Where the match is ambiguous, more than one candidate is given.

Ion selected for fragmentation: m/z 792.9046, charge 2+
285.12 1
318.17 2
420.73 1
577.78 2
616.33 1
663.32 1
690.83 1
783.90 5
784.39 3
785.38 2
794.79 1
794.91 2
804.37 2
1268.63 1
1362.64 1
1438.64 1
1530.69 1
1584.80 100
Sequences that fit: {"RPITGGSGGGEGAGLGGGK": "60%", "other": "40%"}
Precursor neutral mass: 1583.795 Da
Assigned peaks:
m/z 616.33: y8
m/z 577.78: b14++
m/z 785.38: y10-NH3
m/z 783.90: parent-H2O++
m/z 784.39: parent-NH3++
m/z 1584.80: parent

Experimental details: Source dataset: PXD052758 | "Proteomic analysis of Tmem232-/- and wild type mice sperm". The sample material stems from Mus musculus. Recorded for this sample: material: sperm from caudal epididymis; time: 8 weeks old; multiplexed genotypes: Tmem232 knockout and wild type. Enzyme: trypsin. The peptides were measured on timsTOF Pro. Fragment peaks have been charge-reduced to 1+ wherever their charge could be determined.